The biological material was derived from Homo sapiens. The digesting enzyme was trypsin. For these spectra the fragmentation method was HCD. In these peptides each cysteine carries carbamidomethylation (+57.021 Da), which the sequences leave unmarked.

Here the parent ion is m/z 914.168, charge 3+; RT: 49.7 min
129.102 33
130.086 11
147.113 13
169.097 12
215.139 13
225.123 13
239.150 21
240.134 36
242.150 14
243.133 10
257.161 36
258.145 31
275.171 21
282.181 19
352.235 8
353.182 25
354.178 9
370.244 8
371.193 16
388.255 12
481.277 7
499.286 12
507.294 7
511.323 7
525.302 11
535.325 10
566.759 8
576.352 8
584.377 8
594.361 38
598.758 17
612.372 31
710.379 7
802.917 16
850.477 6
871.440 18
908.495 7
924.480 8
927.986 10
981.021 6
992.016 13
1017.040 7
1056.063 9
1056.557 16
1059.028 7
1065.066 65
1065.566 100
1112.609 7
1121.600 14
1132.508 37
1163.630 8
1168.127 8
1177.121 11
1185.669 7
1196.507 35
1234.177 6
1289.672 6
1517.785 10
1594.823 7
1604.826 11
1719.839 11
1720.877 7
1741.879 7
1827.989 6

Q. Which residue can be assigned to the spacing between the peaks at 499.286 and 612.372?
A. Delta = 113.086; match: leucine or isoleucine (L/I) (residue mass 113.084).

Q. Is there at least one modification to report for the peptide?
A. The answer is no.

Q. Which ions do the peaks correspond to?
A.
147.113 → y1
275.171 → y2
388.255 → y3
535.325 → y4
1517.785 → y12
1604.826 → y13
802.917 → y13++
1719.839 → y14
924.480 → y15++
981.021 → y16++
1065.066 → y18++
1121.600 → y19++
243.133 → b2
371.193 → b3
499.286 → b4
612.372 → b5
511.323 → b9++
1177.121 → b20++
129.102 → y1-H2O
130.086 → y1-NH3
257.161 → y2-H2O
258.145 → y2-NH3
370.244 → y3-H2O
1056.063 → y18-H2O++
1056.557 → y18-NH3++
1112.609 → y19-H2O++
225.123 → b2-H2O
353.182 → b3-H2O
481.277 → b4-H2O
594.361 → b5-H2O
1168.127 → b20-H2O++
215.139 → a2
584.377 → a5
908.495 → parent-NH3+++
169.097 → int(PA)
242.150 → int(LQ)
282.181 → int(LPA)
525.302 → int(PALKD)
1065.566 → y18++ isotope

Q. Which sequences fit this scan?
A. ELQKLPALKDSPTQEREELFIQK, probability 99%